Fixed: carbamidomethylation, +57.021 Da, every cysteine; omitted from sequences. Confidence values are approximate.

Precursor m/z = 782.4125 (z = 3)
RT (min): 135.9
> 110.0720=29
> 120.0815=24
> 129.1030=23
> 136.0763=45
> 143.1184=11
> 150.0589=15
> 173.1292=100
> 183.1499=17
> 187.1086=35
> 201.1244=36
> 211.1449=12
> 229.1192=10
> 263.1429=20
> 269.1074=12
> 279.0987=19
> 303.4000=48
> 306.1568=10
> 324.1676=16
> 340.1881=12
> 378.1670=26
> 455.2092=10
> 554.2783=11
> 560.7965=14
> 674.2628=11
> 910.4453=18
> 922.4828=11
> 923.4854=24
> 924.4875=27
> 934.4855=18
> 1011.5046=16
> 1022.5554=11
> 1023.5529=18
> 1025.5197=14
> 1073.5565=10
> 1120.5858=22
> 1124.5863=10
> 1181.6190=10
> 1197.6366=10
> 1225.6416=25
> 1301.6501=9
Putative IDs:
1) SLGGWQRPEITPLENLVMHPA	0.90
Modified residues: none
Intensity explained: 51%
Protein match: Branched-chain-amino-acid aminotransferase (Bcat, Q9VYD5)
Protein positions: 121-141
Taxon: Drosophila melanogaster
Annotated peaks:
  173.13 a2+
  201.12 b2+
  187.11 y2+
  110.07 imm. H
  1225.64 b11+
  1120.59 y10+
  910.45 y8+
  183.15 internal PL-CO
  324.17 y3+
  1011.50 b9+
  560.80 y10++
  269.11 internal MH
  211.14 internal PL
  340.19 internal PEI
  554.28 y5+
  455.21 y4+
  306.16 y3-H2O+
  1124.59 b10+
  1197.64 a11+

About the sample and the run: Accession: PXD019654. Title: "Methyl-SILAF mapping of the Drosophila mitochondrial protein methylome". The sample derives from Drosophila melanogaster. Cleavage enzyme: trypsin. Dissociation method: HCD.